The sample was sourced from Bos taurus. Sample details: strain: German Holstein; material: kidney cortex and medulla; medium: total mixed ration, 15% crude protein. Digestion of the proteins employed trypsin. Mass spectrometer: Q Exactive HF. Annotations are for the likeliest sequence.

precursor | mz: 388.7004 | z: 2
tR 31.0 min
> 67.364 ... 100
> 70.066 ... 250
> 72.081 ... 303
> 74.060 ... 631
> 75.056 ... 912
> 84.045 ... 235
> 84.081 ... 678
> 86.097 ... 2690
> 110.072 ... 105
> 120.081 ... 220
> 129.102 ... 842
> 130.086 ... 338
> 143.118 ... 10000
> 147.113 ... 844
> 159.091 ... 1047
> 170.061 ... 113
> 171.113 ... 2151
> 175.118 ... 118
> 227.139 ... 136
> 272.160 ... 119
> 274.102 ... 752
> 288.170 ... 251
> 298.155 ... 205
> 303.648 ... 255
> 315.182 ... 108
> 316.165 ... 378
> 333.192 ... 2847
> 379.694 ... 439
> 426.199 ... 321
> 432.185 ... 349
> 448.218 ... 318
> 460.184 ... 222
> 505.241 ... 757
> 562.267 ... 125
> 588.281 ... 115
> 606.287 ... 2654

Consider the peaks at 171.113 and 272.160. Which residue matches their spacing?
The match is threonine (T): gap 101.047, residue mass 101.048.

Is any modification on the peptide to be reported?
Negative.

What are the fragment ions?
143.118: a2; 333.192: y2; 86.097: immonium L/I; 606.287: y5; 171.113: b2; 159.091: immonium W; 147.113: y1; 129.102: y1-H2O; 505.241: y4; 274.102: internal TGD; 84.081: immonium K-NH3; 74.060: immonium T; 379.694: p-H2O^2; 316.165: y2-NH3; 130.086: y1-NH3; 426.199: b5-H2O; 448.218: y3; 303.648: y5^2; 460.184: internal TGDW; 272.160: b3; 588.281: y5-H2O; 315.182: y2-H2O

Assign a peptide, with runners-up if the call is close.
GITGDWK
P(correct): 99%

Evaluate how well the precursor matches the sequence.
Error in ppm: -0.3 (calculated m/z 388.7005).